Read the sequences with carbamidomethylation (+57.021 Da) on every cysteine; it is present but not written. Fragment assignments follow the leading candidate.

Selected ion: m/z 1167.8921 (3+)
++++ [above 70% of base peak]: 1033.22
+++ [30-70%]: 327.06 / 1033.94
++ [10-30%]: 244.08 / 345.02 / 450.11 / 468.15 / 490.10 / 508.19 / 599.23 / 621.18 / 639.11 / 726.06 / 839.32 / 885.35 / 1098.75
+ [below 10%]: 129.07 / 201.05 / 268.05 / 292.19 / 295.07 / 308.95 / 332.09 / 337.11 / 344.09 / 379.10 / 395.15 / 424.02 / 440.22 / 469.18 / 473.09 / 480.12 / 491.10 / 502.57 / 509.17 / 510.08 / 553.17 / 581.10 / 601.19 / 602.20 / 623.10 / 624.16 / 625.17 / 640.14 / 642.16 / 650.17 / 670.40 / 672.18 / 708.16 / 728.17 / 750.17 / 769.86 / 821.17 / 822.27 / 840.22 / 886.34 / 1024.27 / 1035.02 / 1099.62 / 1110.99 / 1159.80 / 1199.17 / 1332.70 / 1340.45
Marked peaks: {"244.08": "y2", "473.09": "y4", "885.35": "y8", "670.40": "y12++", "1033.22": "y19++", "1098.75": "y20++", "345.02": "b3", "508.19": "b4", "639.11": "b5", "839.32": "b7", "129.07": "y1-H2O", "327.06": "b3-H2O", "490.10": "b4-H2O", "621.18": "b5-H2O", "750.17": "b6-H2O", "821.17": "b7-H2O", "480.12": "a4", "640.14": "b5 iso1", "840.22": "b7 iso1", "886.34": "y8 iso1"}
Top candidate: ESQYMEAPVASLMPPAELMSPQTQPADETKPK
Assignment confidence: fairly high
Monoisotopic mass: 3500.6513 Da
Share of listed intensity explained: 47%
Bond coverage: 10 of 31
Protein: Protein MBD-R2 (MBD-R2, Q9VGA4)
Position in protein: 566-597
Organism: Drosophila melanogaster
Measured neutral mass: 3500.654 Da
Order not shown by the fragments: E1-Q3, E6-A7, P8-L12, P14-S20, P21-Q24, P25-E28, T29-K30, P31-K32

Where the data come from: The study covers Drosophila melanogaster and Homo sapiens. The sample: strain: S2. The digesting enzyme was trypsin. Data acquired on Orbitrap Fusion. Low-resolution MS/MS; allow 0.5 m/z on fragment masses.